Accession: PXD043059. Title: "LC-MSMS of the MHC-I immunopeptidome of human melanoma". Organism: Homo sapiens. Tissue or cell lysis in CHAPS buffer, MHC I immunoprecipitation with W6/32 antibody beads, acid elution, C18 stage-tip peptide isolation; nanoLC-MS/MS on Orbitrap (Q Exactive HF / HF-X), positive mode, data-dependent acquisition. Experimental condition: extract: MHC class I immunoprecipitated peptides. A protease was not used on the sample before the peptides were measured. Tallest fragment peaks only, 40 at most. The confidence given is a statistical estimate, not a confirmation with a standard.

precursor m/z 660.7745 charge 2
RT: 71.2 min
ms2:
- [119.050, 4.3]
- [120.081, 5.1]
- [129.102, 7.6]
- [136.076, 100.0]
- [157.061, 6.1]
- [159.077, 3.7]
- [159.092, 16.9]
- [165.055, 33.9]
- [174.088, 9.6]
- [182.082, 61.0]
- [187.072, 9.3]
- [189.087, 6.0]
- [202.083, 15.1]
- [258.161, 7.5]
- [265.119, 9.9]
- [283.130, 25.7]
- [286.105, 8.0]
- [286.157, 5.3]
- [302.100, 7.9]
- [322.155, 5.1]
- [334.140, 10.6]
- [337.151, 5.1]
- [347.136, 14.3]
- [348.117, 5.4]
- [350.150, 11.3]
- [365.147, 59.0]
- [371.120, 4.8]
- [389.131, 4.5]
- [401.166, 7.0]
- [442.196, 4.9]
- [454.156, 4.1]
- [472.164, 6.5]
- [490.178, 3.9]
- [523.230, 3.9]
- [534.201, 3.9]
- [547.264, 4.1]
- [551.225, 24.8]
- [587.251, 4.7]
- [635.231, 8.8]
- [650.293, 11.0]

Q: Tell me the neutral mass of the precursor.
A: Subtract 1.00728 from the m/z and multiply the result by 2: 1319.534 Da.

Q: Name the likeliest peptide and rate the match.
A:
1. NSYWVGEDSTY | very strong

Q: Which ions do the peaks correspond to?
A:
136.076 Imm-Y
159.077 int GE-CO
159.092 Imm-W
174.088 a2
182.082 y1
187.072 int GE
189.087 int ST
202.083 b2
258.161 int WV-CO
265.119 y2-H2O
283.130 y2
286.157 int WV
302.100 int GED
322.155 int YW-CO
337.151 a3
347.136 b3-H2O
348.117 b3-NH3
350.150 int YW
365.147 b3
389.131 int GEDS
401.166 int VGED
523.230 a4
534.201 b4-NH3
551.225 b4
650.293 b5

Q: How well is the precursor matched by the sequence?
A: The calculated m/z comes out at 660.7726, for an error of +2.9 ppm.